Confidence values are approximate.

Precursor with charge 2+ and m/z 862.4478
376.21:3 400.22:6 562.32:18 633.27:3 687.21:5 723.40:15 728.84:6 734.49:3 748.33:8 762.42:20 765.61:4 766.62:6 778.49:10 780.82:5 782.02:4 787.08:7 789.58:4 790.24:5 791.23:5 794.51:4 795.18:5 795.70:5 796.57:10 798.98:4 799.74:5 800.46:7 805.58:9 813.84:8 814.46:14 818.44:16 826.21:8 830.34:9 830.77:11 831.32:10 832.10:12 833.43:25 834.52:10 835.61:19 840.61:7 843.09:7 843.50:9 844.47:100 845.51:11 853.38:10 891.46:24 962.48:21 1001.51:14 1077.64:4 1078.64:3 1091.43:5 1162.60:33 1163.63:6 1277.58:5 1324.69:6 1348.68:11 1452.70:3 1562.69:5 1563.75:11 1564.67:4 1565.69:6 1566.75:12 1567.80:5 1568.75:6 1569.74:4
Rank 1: [TMTpro]-AADAEAPAPPEGAPR, 99%
Modifications: a TMTpro tag on the N-terminus; Chemical formula: C68[13C]7H119N19[15N]2O25; Calculated monoisotopic mass: 1722.8862 Da; Precursor error: -3.0 ppm; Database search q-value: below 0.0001; Protein: Heme ABC transporter, permease protein HmuU (KY5_2271, A0A291Q6E2); Species: Streptomyces formicae; Order taken from the database: P9-E11, G12-A13, P14-R15
Explained peaks: {"b1": 376.21, "y4": 400.22, "b3": 562.32, "b4": 633.27, "y7": 723.40, "a5": 734.49, "b5": 762.42, "y8": 794.51, "a6": 805.58, "b6": 833.43, "b6 13C": 834.52, "prec-H2O(2+)": 853.38, "y9": 891.46, "y10": 962.48, "b8": 1001.51, "y11": 1091.43, "y12": 1162.60, "y12 13C": 1163.63, "y13": 1277.58, "b11": 1324.69, "y14": 1348.68, "b13": 1452.70}

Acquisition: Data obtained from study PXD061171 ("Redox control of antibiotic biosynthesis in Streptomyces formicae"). Derived from Streptomyces formicae. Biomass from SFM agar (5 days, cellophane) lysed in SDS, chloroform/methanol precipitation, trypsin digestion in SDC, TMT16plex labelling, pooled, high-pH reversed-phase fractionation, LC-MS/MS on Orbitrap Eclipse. Sample details: material: whole-cell biomass; medium: SFM agar; time: 5 days growth. The digestion used trypsin. Acquisition: CID on Orbitrap Eclipse. Low-resolution MS/MS; allow 0.5 m/z on fragment masses.